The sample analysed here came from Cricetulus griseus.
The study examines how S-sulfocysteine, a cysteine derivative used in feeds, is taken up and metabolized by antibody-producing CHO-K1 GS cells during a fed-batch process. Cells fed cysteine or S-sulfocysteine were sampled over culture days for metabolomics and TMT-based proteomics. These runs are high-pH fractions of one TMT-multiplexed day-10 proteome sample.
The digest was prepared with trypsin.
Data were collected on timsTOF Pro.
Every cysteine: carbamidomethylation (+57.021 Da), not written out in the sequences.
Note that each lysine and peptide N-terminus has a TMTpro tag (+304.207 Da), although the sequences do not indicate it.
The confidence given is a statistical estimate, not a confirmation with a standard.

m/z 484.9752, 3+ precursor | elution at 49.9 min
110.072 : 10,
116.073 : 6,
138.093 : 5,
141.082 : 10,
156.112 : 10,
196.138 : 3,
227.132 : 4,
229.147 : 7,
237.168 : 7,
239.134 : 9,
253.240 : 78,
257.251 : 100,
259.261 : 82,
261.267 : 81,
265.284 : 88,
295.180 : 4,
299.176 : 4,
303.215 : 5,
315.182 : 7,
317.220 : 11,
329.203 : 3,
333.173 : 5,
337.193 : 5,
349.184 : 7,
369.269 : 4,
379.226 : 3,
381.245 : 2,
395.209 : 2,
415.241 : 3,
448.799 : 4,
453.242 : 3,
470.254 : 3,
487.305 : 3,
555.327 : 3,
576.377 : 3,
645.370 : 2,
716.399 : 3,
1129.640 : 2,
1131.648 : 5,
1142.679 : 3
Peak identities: {"y4": 487.305, "y6": 645.370, "y7": 716.399, "b1 2+": 369.269}
Ranked matches: {"KASAAQLR": "90%"}
Molecular formula: C51[13C]14H115N15[15N]4O17
Theoretical neutral mass: 1451.9069 Da
Intensity explained: 2%
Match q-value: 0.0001
Source protein: NEDD8-conjugating enzyme UBC12 (Ube2m, A0A8C2M8G9)
Protein positions: 26-33